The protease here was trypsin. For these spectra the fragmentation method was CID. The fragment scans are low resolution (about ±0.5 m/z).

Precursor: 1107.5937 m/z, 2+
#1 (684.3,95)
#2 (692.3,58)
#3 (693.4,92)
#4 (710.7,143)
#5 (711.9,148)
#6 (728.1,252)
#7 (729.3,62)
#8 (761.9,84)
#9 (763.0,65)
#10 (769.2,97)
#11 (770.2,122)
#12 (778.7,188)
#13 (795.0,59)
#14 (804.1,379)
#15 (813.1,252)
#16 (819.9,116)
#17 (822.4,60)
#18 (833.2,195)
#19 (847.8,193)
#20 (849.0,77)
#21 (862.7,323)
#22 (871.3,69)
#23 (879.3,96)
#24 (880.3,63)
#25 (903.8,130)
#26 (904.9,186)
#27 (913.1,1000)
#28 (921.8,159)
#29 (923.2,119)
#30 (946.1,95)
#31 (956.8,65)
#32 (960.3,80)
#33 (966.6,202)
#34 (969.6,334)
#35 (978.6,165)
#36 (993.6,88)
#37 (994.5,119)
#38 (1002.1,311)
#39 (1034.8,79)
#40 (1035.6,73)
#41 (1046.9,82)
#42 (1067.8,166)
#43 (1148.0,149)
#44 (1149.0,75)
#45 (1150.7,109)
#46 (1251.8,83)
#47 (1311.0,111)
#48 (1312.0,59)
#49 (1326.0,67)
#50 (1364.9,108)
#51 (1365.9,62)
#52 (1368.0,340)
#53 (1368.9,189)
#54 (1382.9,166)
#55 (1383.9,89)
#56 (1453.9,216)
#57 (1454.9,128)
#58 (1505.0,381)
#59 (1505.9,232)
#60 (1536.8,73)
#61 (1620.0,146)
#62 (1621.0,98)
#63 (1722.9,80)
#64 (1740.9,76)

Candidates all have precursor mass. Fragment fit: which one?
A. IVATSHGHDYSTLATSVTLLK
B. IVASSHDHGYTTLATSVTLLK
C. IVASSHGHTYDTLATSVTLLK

IVASSHDHGYTTLATSVTLLK, choice B. Matches among the b and y ions: 9 for A, 20 for B and 11 for C.

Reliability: near certain
Peaks accounted for:
b7	710.7
y7	761.9
b8	847.8
y16(2+)	879.3
b9	904.9
b18(2+)	921.8
b20(2+)	1034.8
y10	1046.9
b10	1067.8
y11	1148.0
y11 M+1	1149.0
b11-H2O	1150.7
b12-H2O	1251.8
y12	1311.0
y12 M+1	1312.0
b13-H2O	1364.9
b13-H2O M+1	1365.9
y13	1368.0
y13 M+1	1368.9
b13	1382.9
b13 M+1	1383.9
b14	1453.9
b14 M+1	1454.9
y14	1505.0
y14 M+1	1505.9
b15-H2O	1536.8
y15	1620.0
y15 M+1	1621.0
b17	1740.9